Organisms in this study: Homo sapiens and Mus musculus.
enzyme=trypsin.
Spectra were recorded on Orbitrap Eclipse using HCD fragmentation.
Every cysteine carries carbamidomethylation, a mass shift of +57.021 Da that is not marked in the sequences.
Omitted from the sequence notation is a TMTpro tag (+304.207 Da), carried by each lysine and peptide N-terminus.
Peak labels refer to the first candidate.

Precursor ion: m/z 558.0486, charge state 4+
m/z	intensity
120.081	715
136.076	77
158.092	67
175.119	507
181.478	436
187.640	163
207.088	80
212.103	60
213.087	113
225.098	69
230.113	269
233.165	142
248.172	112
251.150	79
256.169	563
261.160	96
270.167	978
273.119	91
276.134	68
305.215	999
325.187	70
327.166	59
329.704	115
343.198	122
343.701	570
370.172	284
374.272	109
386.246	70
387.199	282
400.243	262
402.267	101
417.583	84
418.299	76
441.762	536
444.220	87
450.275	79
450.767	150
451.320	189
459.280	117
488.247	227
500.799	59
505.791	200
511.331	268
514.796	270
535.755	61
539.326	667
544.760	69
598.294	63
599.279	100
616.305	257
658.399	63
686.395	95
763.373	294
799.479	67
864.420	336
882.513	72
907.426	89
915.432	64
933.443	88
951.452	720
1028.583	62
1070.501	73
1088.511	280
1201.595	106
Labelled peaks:
120.081,immonium F
158.092,y1-17
175.119,y1
207.088,internal-HS-18
212.103,internal-TQ-18
213.087,internal-PD
225.098,internal-HS
230.113,internal-TQ
251.150,internal-LH
261.160,b2-18^2
270.167,b2^2
273.119,y2-17
276.134,internal-FQ
305.215,whole tag
325.187,internal-LTQ-18
327.166,internal-QTP
343.198,internal-LTQ
343.701,b3^2
370.172,y3-17
374.272,a1
387.199,y3
400.243,b4^2
402.267,b1
441.762,b5-18^2
450.767,b5^2
488.247,y4
505.791,b6-18^2
511.331,a2
514.796,b6^2
535.755,y9-18^2
539.326,b2
544.760,y9^2
598.294,y5-18
599.279,y5-17
616.305,y5
658.399,a3
686.395,b3
763.373,y6
799.479,b4
864.420,y7
882.513,b5-18
933.443,y8-18
951.452,y8
1028.583,b6
1070.501,y9-18
1088.511,y9
1201.595,y10
Candidates, best first: {"PHFLTQLHSTFQTPDR": 0.99}
Mods: only the fixed ones | Formula: C95[13C]7H154N26[15N]2O28 | Theoretical neutral mass: 2228.1663 Da | Explained intensity: 82% | Bond coverage: 14 of 15 | Measured neutral mass: 2228.165 Da | Residues the ladder does not order: P14-D15